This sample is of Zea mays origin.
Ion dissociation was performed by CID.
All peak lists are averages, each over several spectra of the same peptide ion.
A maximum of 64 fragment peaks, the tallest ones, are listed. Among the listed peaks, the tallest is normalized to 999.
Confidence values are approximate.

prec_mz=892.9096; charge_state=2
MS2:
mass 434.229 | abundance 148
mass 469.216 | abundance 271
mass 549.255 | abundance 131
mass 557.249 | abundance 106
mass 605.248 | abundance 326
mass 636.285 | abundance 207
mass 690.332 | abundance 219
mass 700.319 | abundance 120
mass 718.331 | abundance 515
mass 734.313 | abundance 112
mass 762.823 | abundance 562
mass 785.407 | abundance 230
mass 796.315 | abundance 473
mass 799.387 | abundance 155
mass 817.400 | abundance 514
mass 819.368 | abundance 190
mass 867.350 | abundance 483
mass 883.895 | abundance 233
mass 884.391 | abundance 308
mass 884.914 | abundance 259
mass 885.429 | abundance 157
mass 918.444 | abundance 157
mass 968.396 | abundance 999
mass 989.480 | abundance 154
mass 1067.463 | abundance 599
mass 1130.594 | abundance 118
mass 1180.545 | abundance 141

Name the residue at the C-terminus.
Residue: arginine (R).

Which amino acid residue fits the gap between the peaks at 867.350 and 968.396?
Subtraction gives 101.046, which matches the residue mass of threonine (T) (101.048).

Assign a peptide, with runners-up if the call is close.
- FLGN(+0.98)GDIVTAC(+57.02)SDGTTR: 0.99

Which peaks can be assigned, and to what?
m/z 434.229: y(4)
m/z 549.255: y(5)
m/z 605.248: b(6)
m/z 636.285: y(6)
m/z 690.332: a(7)
m/z 700.319: b(7)-H2O
m/z 718.331: b(7)
m/z 734.313: y(14)(2+)
m/z 762.823: y(15)(2+)
m/z 796.315: y(7)
m/z 799.387: b(8)-H2O
m/z 817.400: b(8)
m/z 819.368: y(16)(2+)
m/z 867.350: y(8)
m/z 883.895: p-H2O(2+)
m/z 884.391: p-NH3(2+)
m/z 918.444: b(9)
m/z 968.396: y(9)
m/z 989.480: b(10)
m/z 1067.463: y(10)
m/z 1180.545: y(11)

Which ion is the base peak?
You are looking at y(9) at m/z 968.396, which corresponds to the last 9 residues (TACSDGTTR), charge 1+.

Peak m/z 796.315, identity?
That's y(7) at m/z 796.315, in other words the last 7 residues (CSDGTTR), charge 1+.